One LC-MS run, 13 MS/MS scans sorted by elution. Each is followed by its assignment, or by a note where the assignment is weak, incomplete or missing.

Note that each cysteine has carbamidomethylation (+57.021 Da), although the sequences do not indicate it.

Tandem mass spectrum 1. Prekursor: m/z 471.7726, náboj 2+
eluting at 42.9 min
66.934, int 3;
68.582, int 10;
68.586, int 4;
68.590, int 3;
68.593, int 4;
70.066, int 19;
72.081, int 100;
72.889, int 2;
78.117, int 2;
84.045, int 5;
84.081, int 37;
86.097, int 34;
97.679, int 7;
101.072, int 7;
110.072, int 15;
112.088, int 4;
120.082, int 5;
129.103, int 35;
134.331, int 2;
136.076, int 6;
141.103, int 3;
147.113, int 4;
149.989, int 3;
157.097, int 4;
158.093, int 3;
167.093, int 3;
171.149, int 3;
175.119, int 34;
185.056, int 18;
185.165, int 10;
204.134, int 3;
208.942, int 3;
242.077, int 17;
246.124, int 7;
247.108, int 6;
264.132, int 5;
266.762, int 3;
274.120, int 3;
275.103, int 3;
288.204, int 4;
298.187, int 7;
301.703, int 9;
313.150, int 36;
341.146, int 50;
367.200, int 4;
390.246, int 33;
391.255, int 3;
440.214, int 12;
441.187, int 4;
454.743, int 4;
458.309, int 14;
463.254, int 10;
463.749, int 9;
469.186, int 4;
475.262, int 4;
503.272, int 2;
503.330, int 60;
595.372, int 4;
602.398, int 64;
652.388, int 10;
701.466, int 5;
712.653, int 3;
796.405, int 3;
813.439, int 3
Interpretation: SN[-17.0265]GVVLSKR, probability 75%
Peak identities:
66.934, int 3 <none>;
68.582, int 10 <none>;
68.586, int 4 <none>;
68.590, int 3 <none>;
68.593, int 4 <none>;
70.066, int 19 <none>;
72.081, int 100 <imm V>;
72.889, int 2 <none>;
78.117, int 2 <none>;
84.045, int 5 <none>;
84.081, int 37 <imm K-NH3>;
86.097, int 34 <imm L/I>;
97.679, int 7 <none>;
101.072, int 7 <none>;
110.072, int 15 <none>;
112.088, int 4 <imm R-NH3>;
120.082, int 5 <none>;
129.103, int 35 <int. GV-CO>;
134.331, int 2 <none>;
136.076, int 6 <none>;
141.103, int 3 <none>;
147.113, int 4 <none>;
149.989, int 3 <none>;
157.097, int 4 <int. GV>;
158.093, int 3 <y1-NH3>;
167.093, int 3 <none>;
171.149, int 3 <none>;
175.119, int 34 <y1>;
185.056, int 18 <b2>;
185.165, int 10 <none>;
204.134, int 3 <none>;
208.942, int 3 <none>;
242.077, int 17 <b3>;
246.124, int 7 <none>;
247.108, int 6 <none>;
264.132, int 5 <none>;
266.762, int 3 <none>;
274.120, int 3 <none>;
275.103, int 3 <none>;
288.204, int 4 <none>;
298.187, int 7 <none>;
301.703, int 9 <y5^2>;
313.150, int 36 <a4>;
341.146, int 50 <b4>;
367.200, int 4 <none>;
390.246, int 33 <y3>;
391.255, int 3 <none>;
440.214, int 12 <b5>;
441.187, int 4 <none>;
454.743, int 4 <none>;
458.309, int 14 <none>;
463.254, int 10 <prec-NH3^2>;
463.749, int 9 <none>;
469.186, int 4 <none>;
475.262, int 4 <none>;
503.272, int 2 <none>;
503.330, int 60 <y4>;
595.372, int 4 <none>;
602.398, int 64 <y5>;
652.388, int 10 <none>;
701.466, int 5 <y6>;
712.653, int 3 <none>;
796.405, int 3 <none>;
813.439, int 3 <none>

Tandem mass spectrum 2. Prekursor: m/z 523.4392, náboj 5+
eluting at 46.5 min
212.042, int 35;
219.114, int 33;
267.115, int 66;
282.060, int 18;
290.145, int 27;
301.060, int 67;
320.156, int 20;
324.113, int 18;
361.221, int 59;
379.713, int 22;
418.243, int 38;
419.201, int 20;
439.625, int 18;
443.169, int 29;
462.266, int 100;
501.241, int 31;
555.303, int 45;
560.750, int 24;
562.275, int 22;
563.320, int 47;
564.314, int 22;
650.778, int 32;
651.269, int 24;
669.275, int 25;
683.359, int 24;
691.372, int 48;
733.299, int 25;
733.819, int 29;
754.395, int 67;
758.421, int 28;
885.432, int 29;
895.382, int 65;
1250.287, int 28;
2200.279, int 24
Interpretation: TRQDCPHPQCGAGVYMAQHKDR selected as M+1, probability 99%
Peak identities:
212.042, int 35 <none>;
219.114, int 33 <none>;
267.115, int 66 <none>;
282.060, int 18 <none>;
290.145, int 27 <y2>;
301.060, int 67 <none>;
320.156, int 20 <none>;
324.113, int 18 <none>;
361.221, int 59 <none>;
379.713, int 22 <none>;
418.243, int 38 <y3>;
419.201, int 20 <none>;
439.625, int 18 <none>;
443.169, int 29 <int. PQCG>;
462.266, int 100 <none>;
501.241, int 31 <b4>;
555.303, int 45 <y4>;
560.750, int 24 <b9^2>;
562.275, int 22 <none>;
563.320, int 47 <none>;
564.314, int 22 <none>;
650.778, int 32 <none>;
651.269, int 24 <none>;
669.275, int 25 <b11^2>;
683.359, int 24 <y5>;
691.372, int 48 <none>;
733.299, int 25 <b13^2>;
733.819, int 29 <none>;
754.395, int 67 <y6>;
758.421, int 28 <none>;
885.432, int 29 <y7>;
895.382, int 65 <b7>;
1250.287, int 28 <none>;
2200.279, int 24 <none>

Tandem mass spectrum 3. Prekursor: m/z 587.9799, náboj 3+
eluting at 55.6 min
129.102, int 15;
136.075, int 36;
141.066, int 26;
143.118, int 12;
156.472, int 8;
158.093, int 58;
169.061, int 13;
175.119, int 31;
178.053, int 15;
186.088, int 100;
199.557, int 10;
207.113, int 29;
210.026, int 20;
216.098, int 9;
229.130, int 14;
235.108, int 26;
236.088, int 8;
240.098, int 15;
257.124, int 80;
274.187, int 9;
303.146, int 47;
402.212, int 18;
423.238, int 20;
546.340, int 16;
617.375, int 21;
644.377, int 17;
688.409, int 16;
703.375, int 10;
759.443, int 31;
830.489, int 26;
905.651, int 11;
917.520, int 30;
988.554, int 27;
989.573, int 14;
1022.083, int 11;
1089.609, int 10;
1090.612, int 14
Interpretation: NAAVTSGATASAAAASGKVR selected as M+1, probability 99%
Peak identities:
129.102, int 15 <none>;
136.075, int 36 <none>;
141.066, int 26 <none>;
143.118, int 12 <none>;
156.472, int 8 <none>;
158.093, int 58 <a2>;
169.061, int 13 <b2-NH3>;
175.119, int 31 <y1>;
178.053, int 15 <none>;
186.088, int 100 <b2>;
199.557, int 10 <none>;
207.113, int 29 <none>;
210.026, int 20 <none>;
216.098, int 9 <int. SGA>;
229.130, int 14 <a3>;
235.108, int 26 <none>;
236.088, int 8 <none>;
240.098, int 15 <b3-NH3>;
257.124, int 80 <b3>;
274.187, int 9 <y2>;
303.146, int 47 <none>;
402.212, int 18 <none>;
423.238, int 20 <none>;
546.340, int 16 <y5>;
617.375, int 21 <y6>;
644.377, int 17 <none>;
688.409, int 16 <y7>;
703.375, int 10 <y16^2>;
759.443, int 31 <y8>;
830.489, int 26 <y9>;
905.651, int 11 <none>;
917.520, int 30 <y10>;
988.554, int 27 <y11>;
989.573, int 14 <none>;
1022.083, int 11 <none>;
1089.609, int 10 <y12>;
1090.612, int 14 <y12 13C>

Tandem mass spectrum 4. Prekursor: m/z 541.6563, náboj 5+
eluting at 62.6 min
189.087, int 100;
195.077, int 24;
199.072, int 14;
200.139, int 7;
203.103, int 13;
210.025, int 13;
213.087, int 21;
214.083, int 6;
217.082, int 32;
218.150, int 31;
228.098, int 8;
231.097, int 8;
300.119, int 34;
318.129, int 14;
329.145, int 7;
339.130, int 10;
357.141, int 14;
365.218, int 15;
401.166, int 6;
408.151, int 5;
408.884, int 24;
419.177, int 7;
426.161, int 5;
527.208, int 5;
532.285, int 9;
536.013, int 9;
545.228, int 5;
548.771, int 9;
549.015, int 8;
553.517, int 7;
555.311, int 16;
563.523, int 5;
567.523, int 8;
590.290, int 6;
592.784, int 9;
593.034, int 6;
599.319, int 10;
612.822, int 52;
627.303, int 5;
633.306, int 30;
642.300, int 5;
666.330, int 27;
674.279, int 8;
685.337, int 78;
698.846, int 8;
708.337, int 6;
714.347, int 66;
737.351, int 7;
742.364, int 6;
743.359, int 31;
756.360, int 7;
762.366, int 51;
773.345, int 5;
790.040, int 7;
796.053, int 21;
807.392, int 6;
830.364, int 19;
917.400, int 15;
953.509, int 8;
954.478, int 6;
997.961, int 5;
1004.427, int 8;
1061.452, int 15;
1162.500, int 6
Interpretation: TSETGSSGVERESGDDRPKESFFAK selected as M+1, probability 99%
Peak identities:
189.087, int 100 <b2>;
195.077, int 24 <none>;
199.072, int 14 <int. SE-H2O>;
200.139, int 7 <y2-H2O>;
203.103, int 13 <int. ET-CO>;
210.025, int 13 <none>;
213.087, int 21 <int. ET-H2O>;
214.083, int 6 <none>;
217.082, int 32 <int. SE>;
218.150, int 31 <y2>;
228.098, int 8 <none>;
231.097, int 8 <int. ET>;
300.119, int 34 <b3-H2O>;
318.129, int 14 <b3>;
329.145, int 7 <none>;
339.130, int 10 <none>;
357.141, int 14 <none>;
365.218, int 15 <y3>;
401.166, int 6 <b4-H2O>;
408.151, int 5 <none>;
408.884, int 24 <y10^3>;
419.177, int 7 <b4>;
426.161, int 5 <none>;
527.208, int 5 <none>;
532.285, int 9 <none>;
536.013, int 9 <none>;
545.228, int 5 <none>;
548.771, int 9 <none>;
549.015, int 8 <none>;
553.517, int 7 <none>;
555.311, int 16 <y9^2>;
563.523, int 5 <none>;
567.523, int 8 <none>;
590.290, int 6 <y15^3>;
592.784, int 9 <none>;
593.034, int 6 <none>;
599.319, int 10 <y5>;
612.822, int 52 <y10^2>;
627.303, int 5 <none>;
633.306, int 30 <y16^3>;
642.300, int 5 <none>;
666.330, int 27 <y17^3>;
674.279, int 8 <none>;
685.337, int 78 <y18^3>;
698.846, int 8 <y12^2>;
708.337, int 6 <none>;
714.347, int 66 <y19^3>;
737.351, int 7 <none>;
742.364, int 6 <y13^2>;
743.359, int 31 <y20^3>;
756.360, int 7 <none>;
762.366, int 51 <y21^3>;
773.345, int 5 <none>;
790.040, int 7 <none>;
796.053, int 21 <y22^3>;
807.392, int 6 <none>;
830.364, int 19 <none>;
917.400, int 15 <none>;
953.509, int 8 <y8>;
954.478, int 6 <none>;
997.961, int 5 <none>;
1004.427, int 8 <none>;
1061.452, int 15 <none>;
1162.500, int 6 <none>

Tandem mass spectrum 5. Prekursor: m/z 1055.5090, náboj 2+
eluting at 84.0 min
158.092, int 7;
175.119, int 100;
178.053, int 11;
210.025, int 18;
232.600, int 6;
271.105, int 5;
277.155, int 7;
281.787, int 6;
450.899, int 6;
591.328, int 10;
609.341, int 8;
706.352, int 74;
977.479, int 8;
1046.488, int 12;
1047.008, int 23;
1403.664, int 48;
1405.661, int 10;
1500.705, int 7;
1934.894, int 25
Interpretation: YLASRDPWSPVHICHDR selected as M+1, probability 90%
Peak identities:
158.092, int 7 <y1-NH3>;
175.119, int 100 <y1>;
178.053, int 11 <none>;
210.025, int 18 <none>;
232.600, int 6 <none>;
271.105, int 5 <none>;
277.155, int 7 <b2>;
281.787, int 6 <none>;
450.899, int 6 <none>;
591.328, int 10 <b5>;
609.341, int 8 <none>;
706.352, int 74 <b6>;
977.479, int 8 <none>;
1046.488, int 12 <prec-NH3^2>;
1047.008, int 23 <none>;
1403.664, int 48 <y11>;
1405.661, int 10 <none>;
1500.705, int 7 <none>;
1934.894, int 25 <b16>

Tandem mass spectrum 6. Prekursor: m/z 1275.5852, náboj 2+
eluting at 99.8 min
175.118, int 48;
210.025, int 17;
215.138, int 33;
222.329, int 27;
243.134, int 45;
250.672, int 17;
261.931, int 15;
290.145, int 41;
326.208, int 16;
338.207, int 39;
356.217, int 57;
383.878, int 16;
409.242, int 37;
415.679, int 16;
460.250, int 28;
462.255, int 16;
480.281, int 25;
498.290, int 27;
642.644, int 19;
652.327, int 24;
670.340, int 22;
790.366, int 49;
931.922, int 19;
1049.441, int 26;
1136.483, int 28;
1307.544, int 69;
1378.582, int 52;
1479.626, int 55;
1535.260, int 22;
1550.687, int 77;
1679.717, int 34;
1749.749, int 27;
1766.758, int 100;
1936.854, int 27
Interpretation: ELLAADGISEATAGNSGSDSNEAVDR selected as M+1, probability 99%
Peak identities:
175.118, int 48 <y1>;
210.025, int 17 <none>;
215.138, int 33 <a2>;
222.329, int 27 <none>;
243.134, int 45 <b2>;
250.672, int 17 <none>;
261.931, int 15 <none>;
290.145, int 41 <y2>;
326.208, int 16 <none>;
338.207, int 39 <b3-H2O>;
356.217, int 57 <b3>;
383.878, int 16 <none>;
409.242, int 37 <b4-H2O>;
415.679, int 16 <none>;
460.250, int 28 <y4>;
462.255, int 16 <none>;
480.281, int 25 <b5-H2O>;
498.290, int 27 <b5>;
642.644, int 19 <none>;
652.327, int 24 <b7-H2O>;
670.340, int 22 <b7>;
790.366, int 49 <y7>;
931.922, int 19 <none>;
1049.441, int 26 <y10>;
1136.483, int 28 <y11>;
1307.544, int 69 <y13>;
1378.582, int 52 <y14>;
1479.626, int 55 <y15>;
1535.260, int 22 <none>;
1550.687, int 77 <none>;
1679.717, int 34 <y17>;
1749.749, int 27 <none>;
1766.758, int 100 <y18>;
1936.854, int 27 <y20>

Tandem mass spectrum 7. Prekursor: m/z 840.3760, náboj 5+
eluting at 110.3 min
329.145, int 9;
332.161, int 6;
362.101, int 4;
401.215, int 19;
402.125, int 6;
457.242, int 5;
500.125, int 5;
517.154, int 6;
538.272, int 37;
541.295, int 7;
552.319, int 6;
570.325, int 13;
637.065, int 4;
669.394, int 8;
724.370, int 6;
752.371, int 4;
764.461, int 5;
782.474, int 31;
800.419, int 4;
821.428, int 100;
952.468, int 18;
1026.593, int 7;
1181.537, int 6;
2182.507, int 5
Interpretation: LVAQEKLPFSYTAEKEEADMDDDTDGDNDMPSVHEPR selected as M+3, probability 90%
Peak identities:
329.145, int 9 <int. AQE>;
332.161, int 6 <int. PFS>;
362.101, int 4 <int. DMD>;
401.215, int 19 <y3>;
402.125, int 6 <int. DGDN>;
457.242, int 5 <int. AQEK>;
500.125, int 5 <none>;
517.154, int 6 <none>;
538.272, int 37 <y4>;
541.295, int 7 <b5>;
552.319, int 6 <none>;
570.325, int 13 <none>;
637.065, int 4 <none>;
669.394, int 8 <b6>;
724.370, int 6 <y6>;
752.371, int 4 <none>;
764.461, int 5 <b7-H2O>;
782.474, int 31 <b7>;
800.419, int 4 <none>;
821.428, int 100 <y7>;
952.468, int 18 <y8>;
1026.593, int 7 <b9>;
1181.537, int 6 <y10>;
2182.507, int 5 <none>

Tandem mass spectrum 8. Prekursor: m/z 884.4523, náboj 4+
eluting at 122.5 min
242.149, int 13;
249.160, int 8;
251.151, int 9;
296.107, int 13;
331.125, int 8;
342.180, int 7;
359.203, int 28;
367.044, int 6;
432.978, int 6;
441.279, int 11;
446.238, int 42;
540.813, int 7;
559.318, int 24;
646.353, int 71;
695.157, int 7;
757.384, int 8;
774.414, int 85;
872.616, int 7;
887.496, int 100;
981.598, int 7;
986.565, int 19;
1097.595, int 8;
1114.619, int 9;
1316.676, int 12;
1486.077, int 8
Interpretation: QLKAYGGTFSQSIGERVDHAASDQVLQSLSPSR selected as M+2, probability 90%
Peak identities:
242.149, int 13 <b2>;
249.160, int 8 <none>;
251.151, int 9 <none>;
296.107, int 13 <none>;
331.125, int 8 <int. SDQ>;
342.180, int 7 <y3-NH3>;
359.203, int 28 <y3>;
367.044, int 6 <none>;
432.978, int 6 <none>;
441.279, int 11 <b4>;
446.238, int 42 <y4>;
540.813, int 7 <none>;
559.318, int 24 <y5>;
646.353, int 71 <y6>;
695.157, int 7 <none>;
757.384, int 8 <y7-NH3>;
774.414, int 85 <y7>;
872.616, int 7 <none>;
887.496, int 100 <y8>;
981.598, int 7 <none>;
986.565, int 19 <y9>;
1097.595, int 8 <y10-NH3>;
1114.619, int 9 <y10>;
1316.676, int 12 <y12>;
1486.077, int 8 <none>

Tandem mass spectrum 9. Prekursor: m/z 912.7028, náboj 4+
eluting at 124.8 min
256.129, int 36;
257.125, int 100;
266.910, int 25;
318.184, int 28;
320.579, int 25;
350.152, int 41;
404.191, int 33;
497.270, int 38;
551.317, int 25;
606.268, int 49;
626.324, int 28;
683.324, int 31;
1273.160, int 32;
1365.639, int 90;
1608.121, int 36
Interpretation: NAAFMAVPGTAAVFPEHVQPFVPSKSATSAETCAR selected as M+1, probability 60%
Peak identities:
256.129, int 36 <int. PGT>;
257.125, int 100 <b3>;
266.910, int 25 <none>;
318.184, int 28 <none>;
320.579, int 25 <none>;
350.152, int 41 <int. AFM>;
404.191, int 33 <b4>;
497.270, int 38 <int. PGTAAV>;
551.317, int 25 <none>;
606.268, int 49 <b6>;
626.324, int 28 <none>;
683.324, int 31 <y13^2>;
1273.160, int 32 <none>;
1365.639, int 90 <y13>;
1608.121, int 36 <none>

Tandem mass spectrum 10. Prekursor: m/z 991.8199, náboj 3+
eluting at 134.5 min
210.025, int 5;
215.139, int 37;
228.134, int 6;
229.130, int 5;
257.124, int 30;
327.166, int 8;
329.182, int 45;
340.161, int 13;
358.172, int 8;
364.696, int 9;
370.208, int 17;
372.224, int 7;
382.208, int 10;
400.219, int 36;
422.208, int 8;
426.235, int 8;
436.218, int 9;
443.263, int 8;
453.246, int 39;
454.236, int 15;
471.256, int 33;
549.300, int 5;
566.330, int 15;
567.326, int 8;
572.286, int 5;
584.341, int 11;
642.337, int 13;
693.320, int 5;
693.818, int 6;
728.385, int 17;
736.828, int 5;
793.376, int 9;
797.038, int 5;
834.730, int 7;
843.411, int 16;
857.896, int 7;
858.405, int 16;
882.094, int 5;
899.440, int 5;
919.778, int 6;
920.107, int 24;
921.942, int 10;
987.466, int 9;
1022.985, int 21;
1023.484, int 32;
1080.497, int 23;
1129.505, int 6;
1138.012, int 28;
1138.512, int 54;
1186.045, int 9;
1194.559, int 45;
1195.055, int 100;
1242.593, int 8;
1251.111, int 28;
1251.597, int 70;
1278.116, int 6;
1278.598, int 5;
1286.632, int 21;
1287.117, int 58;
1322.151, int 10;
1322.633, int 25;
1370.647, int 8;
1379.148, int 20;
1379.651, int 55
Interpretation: TINAAILDDAMKELSPAQMDDRFSYR selected as M+2, probability 99%
Peak identities:
210.025, int 5 <none>;
215.139, int 37 <b2>;
228.134, int 6 <int. IN>;
229.130, int 5 <none>;
257.124, int 30 <int. NAA>;
327.166, int 8 <none>;
329.182, int 45 <b3>;
340.161, int 13 <none>;
358.172, int 8 <none>;
364.696, int 9 <y5^2>;
370.208, int 17 <int. INAA>;
372.224, int 7 <a4>;
382.208, int 10 <b4-H2O>;
400.219, int 36 <b4>;
422.208, int 8 <y6^2>;
426.235, int 8 <none>;
436.218, int 9 <none>;
443.263, int 8 <a5>;
453.246, int 39 <b5-H2O>;
454.236, int 15 <b5-NH3>;
471.256, int 33 <b5>;
549.300, int 5 <none>;
566.330, int 15 <b6-H2O>;
567.326, int 8 <none>;
572.286, int 5 <y4>;
584.341, int 11 <b6>;
642.337, int 13 <none>;
693.320, int 5 <y11^2>;
693.818, int 6 <y11^2 13C>;
728.385, int 17 <y5>;
736.828, int 5 <y12^2>;
793.376, int 9 <y13^2>;
797.038, int 5 <none>;
834.730, int 7 <none>;
843.411, int 16 <y6>;
857.896, int 7 <y14^2>;
858.405, int 16 <y14^2 13C>;
882.094, int 5 <none>;
899.440, int 5 <none>;
919.778, int 6 <y24^3>;
920.107, int 24 <y24^3 13C>;
921.942, int 10 <y15^2>;
987.466, int 9 <y16^2>;
1022.985, int 21 <y17^2>;
1023.484, int 32 <y17^2 13C>;
1080.497, int 23 <y18^2>;
1129.505, int 6 <y19-NH3^2>;
1138.012, int 28 <y19^2>;
1138.512, int 54 <y19^2 13C>;
1186.045, int 9 <y20-NH3^2>;
1194.559, int 45 <y20^2>;
1195.055, int 100 <y20^2 13C>;
1242.593, int 8 <y21-NH3^2>;
1251.111, int 28 <none>;
1251.597, int 70 <none>;
1278.116, int 6 <none>;
1278.598, int 5 <none>;
1286.632, int 21 <none>;
1287.117, int 58 <none>;
1322.151, int 10 <none>;
1322.633, int 25 <none>;
1370.647, int 8 <y24-NH3^2>;
1379.148, int 20 <y24^2>;
1379.651, int 55 <y24^2 13C>

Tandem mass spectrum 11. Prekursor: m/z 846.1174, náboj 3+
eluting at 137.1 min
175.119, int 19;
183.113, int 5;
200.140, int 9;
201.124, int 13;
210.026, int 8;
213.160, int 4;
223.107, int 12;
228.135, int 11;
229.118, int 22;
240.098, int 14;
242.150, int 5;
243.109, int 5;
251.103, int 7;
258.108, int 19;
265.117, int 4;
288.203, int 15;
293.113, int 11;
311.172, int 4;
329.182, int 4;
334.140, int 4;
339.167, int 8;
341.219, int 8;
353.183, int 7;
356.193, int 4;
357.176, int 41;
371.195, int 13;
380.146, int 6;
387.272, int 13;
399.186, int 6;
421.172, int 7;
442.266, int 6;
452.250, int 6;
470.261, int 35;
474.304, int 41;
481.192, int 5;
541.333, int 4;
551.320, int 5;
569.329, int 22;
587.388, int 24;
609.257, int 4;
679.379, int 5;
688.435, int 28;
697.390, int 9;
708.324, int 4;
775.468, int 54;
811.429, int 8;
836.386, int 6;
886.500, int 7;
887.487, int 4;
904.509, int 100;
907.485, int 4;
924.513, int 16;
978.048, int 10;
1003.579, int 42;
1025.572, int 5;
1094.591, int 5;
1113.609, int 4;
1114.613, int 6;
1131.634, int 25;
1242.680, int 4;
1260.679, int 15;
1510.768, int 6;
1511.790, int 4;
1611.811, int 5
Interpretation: VEQLVQNLTSYEQVESTLSVLR selected as M+1, probability 99%
Peak identities:
175.119, int 19 <y1>;
183.113, int 5 <none>;
200.140, int 9 <int. VQ-CO>;
201.124, int 13 <a2>;
210.026, int 8 <none>;
213.160, int 4 <int. LV>;
223.107, int 12 <int. SY-CO>;
228.135, int 11 <int. VQ>;
229.118, int 22 <b2>;
240.098, int 14 <int. EQ-H2O>;
242.150, int 5 <int. QL>;
243.109, int 5 <int. QN>;
251.103, int 7 <int. SY>;
258.108, int 19 <int. EQ>;
265.117, int 4 <int. YE-CO>;
288.203, int 15 <y2>;
293.113, int 11 <int. YE>;
311.172, int 4 <none>;
329.182, int 4 <a3>;
334.140, int 4 <none>;
339.167, int 8 <b3-H2O>;
341.219, int 8 <int. QLV>;
353.183, int 7 <int. EQL-H2O>;
356.193, int 4 <int. QNL>;
357.176, int 41 <b3>;
371.195, int 13 <int. EQL>;
380.146, int 6 <int. SYE>;
387.272, int 13 <y3>;
399.186, int 6 <none>;
421.172, int 7 <int. YEQ>;
442.266, int 6 <a4>;
452.250, int 6 <b4-H2O>;
470.261, int 35 <b4>;
474.304, int 41 <y4>;
481.192, int 5 <int. TSYE>;
541.333, int 4 <a5>;
551.320, int 5 <b5-H2O>;
569.329, int 22 <b5>;
587.388, int 24 <y5>;
609.257, int 4 <none>;
679.379, int 5 <b6-H2O>;
688.435, int 28 <y6>;
697.390, int 9 <b6>;
708.324, int 4 <none>;
775.468, int 54 <y7>;
811.429, int 8 <b7>;
836.386, int 6 <none>;
886.500, int 7 <y8-H2O>;
887.487, int 4 <y8-NH3>;
904.509, int 100 <y8>;
907.485, int 4 <b8-NH3>;
924.513, int 16 <b8>;
978.048, int 10 <none>;
1003.579, int 42 <y9>;
1025.572, int 5 <b9>;
1094.591, int 5 <b10-H2O>;
1113.609, int 4 <none>;
1114.613, int 6 <y10-NH3>;
1131.634, int 25 <y10>;
1242.680, int 4 <y11-H2O>;
1260.679, int 15 <y11>;
1510.768, int 6 <y13>;
1511.790, int 4 <none>;
1611.811, int 5 <y14>

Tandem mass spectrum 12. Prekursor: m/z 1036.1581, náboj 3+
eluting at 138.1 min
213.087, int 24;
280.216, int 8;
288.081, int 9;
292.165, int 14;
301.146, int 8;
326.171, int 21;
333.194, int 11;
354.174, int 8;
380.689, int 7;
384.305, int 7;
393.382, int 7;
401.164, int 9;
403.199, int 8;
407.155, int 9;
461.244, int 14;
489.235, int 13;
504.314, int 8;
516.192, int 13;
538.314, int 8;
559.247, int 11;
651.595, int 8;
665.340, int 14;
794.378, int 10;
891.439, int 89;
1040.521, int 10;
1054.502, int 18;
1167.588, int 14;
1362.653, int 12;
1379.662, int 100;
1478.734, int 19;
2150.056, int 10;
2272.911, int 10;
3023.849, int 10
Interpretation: M[+15.9949]DN[+0.9840]AIDLYNEYRIVPDLYPEGFQWK, probability 30% / M[+15.9949]DNAIDLYNEYRIVPDLYPEGFQWK selected as M+1, probability 30% / M[+15.9949]DNAIDLYN[+0.9840]EYRIVPDLYPEGFQWK, probability 30%
Peak identities, assuming the first:
213.087, int 24 <int. PD>;
280.216, int 8 <none>;
288.081, int 9 <none>;
292.165, int 14 <none>;
301.146, int 8 <none>;
326.171, int 21 <int. PDL>;
333.194, int 11 <y2>;
354.174, int 8 <none>;
380.689, int 7 <none>;
384.305, int 7 <none>;
393.382, int 7 <none>;
401.164, int 9 <none>;
403.199, int 8 <none>;
407.155, int 9 <int. YNE>;
461.244, int 14 <y3>;
489.235, int 13 <int. PDLY>;
504.314, int 8 <none>;
516.192, int 13 <none>;
538.314, int 8 <none>;
559.247, int 11 <none>;
651.595, int 8 <none>;
665.340, int 14 <y5>;
794.378, int 10 <y6>;
891.439, int 89 <y7>;
1040.521, int 10 <none>;
1054.502, int 18 <y8>;
1167.588, int 14 <y9>;
1362.653, int 12 <y11-NH3>;
1379.662, int 100 <y11>;
1478.734, int 19 <y12>;
2150.056, int 10 <none>;
2272.911, int 10 <none>;
3023.849, int 10 <none>

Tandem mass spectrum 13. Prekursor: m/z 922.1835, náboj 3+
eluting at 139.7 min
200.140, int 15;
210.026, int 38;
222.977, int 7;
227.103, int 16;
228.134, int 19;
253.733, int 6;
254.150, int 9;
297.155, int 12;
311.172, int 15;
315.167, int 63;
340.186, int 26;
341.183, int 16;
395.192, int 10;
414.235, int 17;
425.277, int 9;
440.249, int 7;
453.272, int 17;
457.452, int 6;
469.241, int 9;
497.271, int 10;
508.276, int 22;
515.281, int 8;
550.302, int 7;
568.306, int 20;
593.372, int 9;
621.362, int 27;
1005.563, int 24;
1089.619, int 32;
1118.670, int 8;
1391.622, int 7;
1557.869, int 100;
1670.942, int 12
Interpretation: SVQVTAPAPELLPVGADLFAILREEK selected as M+1, probability 90%
Peak identities:
200.140, int 15 <int. VQ-CO>;
210.026, int 38 <none>;
222.977, int 7 <none>;
227.103, int 16 <int. PE>;
228.134, int 19 <int. VQ>;
253.733, int 6 <none>;
254.150, int 9 <int. PVG>;
297.155, int 12 <b3-H2O>;
311.172, int 15 <none>;
315.167, int 63 <b3>;
340.186, int 26 <int. PEL>;
341.183, int 16 <int. TAPA>;
395.192, int 10 <int. PAPE>;
414.235, int 17 <b4>;
425.277, int 9 <none>;
440.249, int 7 <none>;
453.272, int 17 <int. PELL>;
457.452, int 6 <none>;
469.241, int 9 <none>;
497.271, int 10 <b5-H2O>;
508.276, int 22 <int. PAPEL>;
515.281, int 8 <b5>;
550.302, int 7 <none>;
568.306, int 20 <b6-H2O>;
593.372, int 9 <none>;
621.362, int 27 <int. PAPELL>;
1005.563, int 24 <y8>;
1089.619, int 32 <y20^2>;
1118.670, int 8 <y9>;
1391.622, int 7 <none>;
1557.869, int 100 <y14>;
1670.942, int 12 <y15>

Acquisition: Species in the dataset: Leishmania tarentolae and Trypanosoma cruzi cruzi. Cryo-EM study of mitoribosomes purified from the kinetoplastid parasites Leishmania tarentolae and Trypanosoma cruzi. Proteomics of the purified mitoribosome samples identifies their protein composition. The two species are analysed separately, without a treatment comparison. The peptides come from proteins digested with trypsin. Tandem mass spectra were obtained on Q Exactive by means of HCD fragmentation.